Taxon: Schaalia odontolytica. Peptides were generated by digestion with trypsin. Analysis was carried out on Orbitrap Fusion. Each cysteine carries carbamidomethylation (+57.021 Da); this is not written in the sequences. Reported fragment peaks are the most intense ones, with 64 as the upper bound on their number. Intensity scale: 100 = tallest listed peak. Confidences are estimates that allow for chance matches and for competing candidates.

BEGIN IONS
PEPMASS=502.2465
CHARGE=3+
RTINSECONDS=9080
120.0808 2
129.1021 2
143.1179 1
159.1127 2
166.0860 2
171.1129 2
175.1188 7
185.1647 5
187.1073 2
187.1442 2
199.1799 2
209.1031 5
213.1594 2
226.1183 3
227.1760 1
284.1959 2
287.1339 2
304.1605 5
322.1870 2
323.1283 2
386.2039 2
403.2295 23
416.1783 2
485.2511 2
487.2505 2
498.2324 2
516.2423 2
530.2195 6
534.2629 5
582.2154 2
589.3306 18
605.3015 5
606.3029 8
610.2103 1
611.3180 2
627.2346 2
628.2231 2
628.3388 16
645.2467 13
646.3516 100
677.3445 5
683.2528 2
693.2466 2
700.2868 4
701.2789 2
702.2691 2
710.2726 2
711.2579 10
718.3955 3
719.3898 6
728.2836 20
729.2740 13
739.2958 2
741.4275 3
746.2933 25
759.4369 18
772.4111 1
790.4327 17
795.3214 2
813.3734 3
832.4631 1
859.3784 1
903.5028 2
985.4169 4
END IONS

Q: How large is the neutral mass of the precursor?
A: It comes to 1503.718 Da, via (m/z − 1.00728) × 3.

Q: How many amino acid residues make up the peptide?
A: 14 residues in total.

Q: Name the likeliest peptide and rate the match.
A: DDKGNDTLGSVVER, probability 0.99

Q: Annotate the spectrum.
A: 175.1188 = y1; 304.1605 = y2; 403.2295 = y3; 589.3306 = y5; 646.3516 = y6; 759.4369 = y7; 416.1783 = b4; 530.2195 = b5; 645.2467 = b6; 323.1283 = b6++; 746.2933 = b7; 859.3784 = b8; 287.1339 = y2-NH3; 386.2039 = y3-NH3; 628.3388 = y6-H2O; 741.4275 = y7-H2O; 627.2346 = b6-H2O; 628.2231 = b6-NH3; 728.2836 = b7-H2O; 729.2740 = b7-NH3; 985.4169 = b10-H2O; 143.1179 = LG-CO internal; 159.1127 = SV-CO internal; 171.1129 = LG internal; 187.1073 = SV internal

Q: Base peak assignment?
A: That's y6 at m/z 646.3516, in other words the last 6 residues (GSVVER), charge 1+.

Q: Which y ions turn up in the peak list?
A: y1, y2, y3, y5, y6 and y7.

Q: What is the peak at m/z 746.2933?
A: What appears at m/z 746.2933 is b7, namely the first 7 residues (DDKGNDT), charge 1+.